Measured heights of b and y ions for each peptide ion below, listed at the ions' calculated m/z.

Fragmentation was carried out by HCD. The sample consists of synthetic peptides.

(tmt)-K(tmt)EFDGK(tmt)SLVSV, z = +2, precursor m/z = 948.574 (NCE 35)
* 205.118=300 <y2+>
* 587.428=3000 <b1+>
* 696.926=3000 <b6++>
* 716.471=2000 <b2+>
* 740.442=5200 <b7++>
* 796.984=9600 <b8++>
* 846.519=10000 <b9++>
* 863.539=700 <b3+>
* 890.035=3601 <b10++>
* 918.582=6602 <y7+>
* 978.566=9399 <b4+>
* 1033.609=500 <y8+>
* 1035.588=300 <b5+>
* 1180.677=600 <y9+>
* 1309.720=700 <y10+>

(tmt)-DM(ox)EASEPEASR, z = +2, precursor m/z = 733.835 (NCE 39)
* 175.119=3899 <y1+>
* 262.151=600 <y2+>
* 333.188=5098 <y3+>
* 345.197=5000 <b1+>
* 462.231=200 <y4+>
* 492.233=400 <b2+>
* 559.283=10000 <y5+>
* 621.275=700 <b3+>
* 688.326=1200 <y6+>
* 692.312=800 <b4+>
* 775.358=1000 <y7+>
* 779.344=700 <b5+>
* 846.395=2000 <y8+>
* 908.387=1899 <b6+>
* 975.438=1000 <y9+>
* 1122.473=300 <y10+>
* 1134.482=400 <b8+>
* 1205.519=100 <b9+>
* 1292.551=200 <b10+>

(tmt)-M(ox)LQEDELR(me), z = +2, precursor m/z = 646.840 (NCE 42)
* 189.135=10000 <y1+>
* 302.219=10000 <y2+>
* 377.206=1000 <b1+>
* 431.261=6401 <y3+>
* 490.290=400 <b2+>
* 546.288=1400 <y4+>
* 618.348=400 <b3+>
* 675.331=600 <y5+>
* 747.391=100 <b4+>
* 803.389=800 <y6+>
* 862.418=400 <b5+>
* 916.473=1300 <y7+>
* 991.460=300 <b6+>

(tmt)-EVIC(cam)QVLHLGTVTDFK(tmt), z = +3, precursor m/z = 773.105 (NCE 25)
* 359.213=256 <b1+>
* 376.276=1025 <y1+>
* 523.344=3076 <y2+>
* 555.324=256 <y8++>
* 571.365=513 <b3+>
* 604.837=10000 <b8++>
* 623.853=3333 <y9++>
* 638.371=1282 <y3+>
* 661.379=8462 <b9++>
* 680.395=769 <y10++>
* 689.889=2820 <b10++>
* 731.396=1794 <b4+>
* 739.419=5127 <y4+>
* 740.413=4102 <b11++>
* 789.947=2307 <b12++>
* 838.487=1794 <y5+>
* 840.471=1025 <b13++>
* 859.455=1025 <b5+>
* 897.985=2820 <b14++>
* 930.516=256 <y14++>
* 939.535=1538 <y6+>
* 958.523=1794 <b6+>
* 971.519=513 <b15++>
* 996.556=7437 <y7+>
* 1071.607=3589 <b7+>
* 1109.640=3076 <y8+>
* 1246.699=1025 <y9+>
* 1359.783=256 <y10+>

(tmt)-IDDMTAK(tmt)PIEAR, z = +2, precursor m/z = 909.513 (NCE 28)
* 175.119=2300 <y1+>
* 246.156=9600 <y2+>
* 343.254=3301 <b1+>
* 375.199=400 <y3+>
* 458.281=6299 <b2+>
* 573.308=10000 <b3+>
* 585.336=3301 <y5+>
* 617.349=800 <b7++>
* 623.363=6499 <y9++>
* 680.876=7598 <y10++>
* 704.349=1300 <b4+>
* 722.418=800 <b9++>
* 738.390=500 <y11++>
* 786.939=1200 <b10++>
* 805.396=1100 <b5+>
* 822.458=1500 <b11++>
* 876.433=1300 <b6+>
* 942.593=900 <y6+>
* 1013.630=900 <y7+>
* 1114.678=1000 <y8+>
* 1233.691=3601 <b7+>
* 1245.719=6699 <y9+>
* 1360.746=3601 <y10+>
* 1475.773=2200 <y11+>
* 1572.871=2800 <b10+>
* 1643.908=900 <b11+>

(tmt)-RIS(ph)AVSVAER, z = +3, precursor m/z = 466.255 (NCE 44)
* 175.119=10000 <y1+>
* 193.639=7300 <b1++>
* 250.181=700 <b2++>
* 304.162=900 <y2+>
* 333.681=300 <b3++>
* 375.199=3999 <y3+>
* 386.271=1400 <b1+>
* 418.733=300 <b5++>
* 474.267=2000 <y4+>
* 561.299=6899 <y5+>
* 660.367=1400 <y6+>
* 731.405=1000 <y7+>

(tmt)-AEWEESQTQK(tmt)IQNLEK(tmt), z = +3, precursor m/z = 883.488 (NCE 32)
* 301.207=3696 <b1+>
* 376.276=10000 <y1+>
* 430.250=2283 <b2+>
* 505.318=1740 <y2+>
* 616.329=870 <b3+>
* 618.402=1196 <y3+>
* 665.927=1087 <y7++>
* 729.956=870 <y8++>
* 732.445=1957 <y4+>
* 745.372=1631 <b4+>
* 780.480=978 <y9++>
* 838.438=3804 <b10++>
* 844.509=544 <y10++>
* 860.504=2500 <y5+>
* 888.025=1414 <y11++>
* 894.980=2500 <b11++>
* 952.546=1414 <y12++>
* 959.010=1740 <b12++>
* 961.446=544 <b6+>
* 973.588=2065 <y6+>
* 1016.031=1305 <b13++>
* 1017.068=978 <y13++>
* 1072.573=652 <b14++>
* 1089.505=652 <b7+>
* 1110.107=1848 <y14++>
* 1137.094=1522 <b15++>
* 1174.629=1305 <y15++>
* 1318.611=544 <b9+>

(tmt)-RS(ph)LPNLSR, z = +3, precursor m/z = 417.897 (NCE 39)
* 175.119=6299 <y1+>
* 193.639=10000 <b1++>
* 262.151=2500 <y2+>
* 277.138=6099 <b2++>
* 293.669=2200 <y5++>
* 375.235=3701 <y3+>
* 382.207=100 <b4++>
* 386.271=1000 <b1+>
* 439.228=1100 <b5++>
* 489.278=5298 <y4+>
* 495.770=100 <b6++>
* 586.331=8901 <y5+>
* 699.415=1400 <y6+>